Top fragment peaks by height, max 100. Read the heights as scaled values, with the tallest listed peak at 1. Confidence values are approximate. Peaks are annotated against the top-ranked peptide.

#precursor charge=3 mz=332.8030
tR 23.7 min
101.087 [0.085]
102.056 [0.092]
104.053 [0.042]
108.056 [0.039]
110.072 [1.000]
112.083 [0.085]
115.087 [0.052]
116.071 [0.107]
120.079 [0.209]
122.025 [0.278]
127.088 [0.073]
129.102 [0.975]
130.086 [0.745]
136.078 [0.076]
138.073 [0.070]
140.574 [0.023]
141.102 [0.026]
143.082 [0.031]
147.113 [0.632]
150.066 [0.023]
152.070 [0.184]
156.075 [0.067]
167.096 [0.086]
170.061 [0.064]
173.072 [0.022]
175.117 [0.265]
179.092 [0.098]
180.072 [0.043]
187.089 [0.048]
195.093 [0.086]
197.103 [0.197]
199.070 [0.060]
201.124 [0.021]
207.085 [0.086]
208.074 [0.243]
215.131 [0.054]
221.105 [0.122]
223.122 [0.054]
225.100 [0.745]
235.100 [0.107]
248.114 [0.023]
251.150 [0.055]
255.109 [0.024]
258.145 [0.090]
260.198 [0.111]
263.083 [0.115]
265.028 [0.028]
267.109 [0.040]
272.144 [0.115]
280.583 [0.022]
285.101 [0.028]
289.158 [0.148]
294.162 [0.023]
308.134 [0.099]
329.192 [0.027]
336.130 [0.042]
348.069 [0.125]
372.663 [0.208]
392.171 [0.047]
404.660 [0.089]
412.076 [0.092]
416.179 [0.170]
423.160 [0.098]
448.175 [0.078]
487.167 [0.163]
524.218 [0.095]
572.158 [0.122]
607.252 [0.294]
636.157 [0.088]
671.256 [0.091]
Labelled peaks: 147.113: y(1) +K; 260.198: y(2) +I; 524.218: y(4) +DC[Methylthio]; 671.256: y(5) +M[Oxidation]; 336.130: y(5)^2; 404.660: y(6)^2 +H; 448.175: y(7)^2 +S; 129.102: y(1)-18; 130.086: y(1)-17; 392.171: y(3)-17; 607.252: y(5)-64; 372.663: y(6)-64^2; 416.179: y(7)-64^2; 308.134: b(3)-18; 104.053: imm. M; 110.072: imm. H
Assignment: TSHM[Oxidation]DC[Methylthio]IK
Certainty: almost certain
Modified residues: oxidation on M4 and methylthio (MMTS) blocking on C6 | Formula: C38H65N11O14S3 | Theoretical neutral mass: 995.3875 Da | Mass error: -0.3 ppm | Bond coverage: 6 of 7 | Source protein: Serotransferrin (TF, Q29443) | Location: 61-68 | Organism: Bos taurus | Measured neutral mass: 995.387 Da | Order not fixed by the main ion series: D5-C6

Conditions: This one is from Campylobacter jejuni subsp. jejuni 81116. Periplasmic extracts (TSE osmotic shock), TCA precipitation, TCEP reduction, MMTS blocking, trypsin digestion, Oasis SPE; nanoAcquity UPLC BEH C18 (160 min ACN gradient) coupled to Q Exactive; pooled samples also measured in three m/z ranges. Conditions of this sample: strain: 81116; genome: CP000814; material: cells; extract: periplasmic proteins (osmotic shock, TCA precipitation); medium: BHI with 5% fetal bovine serum; time: 16-18 h; setting: microaerobic, 37 °C. Cleaved with trypsin. Mass spectrometer: Q Exactive.